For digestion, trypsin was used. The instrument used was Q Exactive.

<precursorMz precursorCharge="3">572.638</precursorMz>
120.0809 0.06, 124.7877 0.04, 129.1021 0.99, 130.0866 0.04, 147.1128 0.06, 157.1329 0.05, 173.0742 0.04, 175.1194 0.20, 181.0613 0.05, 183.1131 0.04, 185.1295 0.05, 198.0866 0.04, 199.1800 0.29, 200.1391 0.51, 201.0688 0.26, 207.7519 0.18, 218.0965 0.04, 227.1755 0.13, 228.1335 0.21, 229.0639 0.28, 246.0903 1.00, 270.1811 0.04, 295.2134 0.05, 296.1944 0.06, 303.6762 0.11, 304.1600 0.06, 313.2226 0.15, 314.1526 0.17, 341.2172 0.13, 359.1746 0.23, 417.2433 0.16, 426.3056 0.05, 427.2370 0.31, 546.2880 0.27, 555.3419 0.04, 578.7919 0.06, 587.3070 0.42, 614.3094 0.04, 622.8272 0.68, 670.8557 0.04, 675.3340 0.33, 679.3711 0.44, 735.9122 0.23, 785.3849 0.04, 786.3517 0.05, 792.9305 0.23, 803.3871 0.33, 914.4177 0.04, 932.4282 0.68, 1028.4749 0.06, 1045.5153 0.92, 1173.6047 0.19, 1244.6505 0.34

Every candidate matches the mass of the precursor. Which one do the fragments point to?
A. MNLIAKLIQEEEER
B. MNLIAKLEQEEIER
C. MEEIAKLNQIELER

Option: B; peptide: MNLIAKLEQEEIER. A count of matched b and y ions gives 13 for A, 17 for B and 5 for C.

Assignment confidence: 99%
Explained peaks: int. IA-CO (157.13); y1 (175.12); int. IA (185.13); int. LI-CO (199.18); int. AK (200.14); a2 (218.10); int. LI (227.18); int. NL (228.13); b2-NH3 (229.06); b2 (246.09); y2 (304.16); int. IAK (313.22); int. NLI (341.22); b3 (359.17); y3 (417.24); int. LIAK (426.31); y4 (546.29); y9-NH3^2 (578.79); y9^2 (587.31); y10-NH3^2 (614.31); y10^2 (622.83); y11-NH3^2 (670.86); y5 (675.33); y11^2 (679.37); y12^2 (735.91); y6-H2O (785.38); y6-NH3 (786.35); y13^2 (792.93); y6 (803.39); y7-H2O (914.42); y7 (932.43); y8-NH3 (1028.47); y8 (1045.52); y9 (1173.60); y10 (1244.65)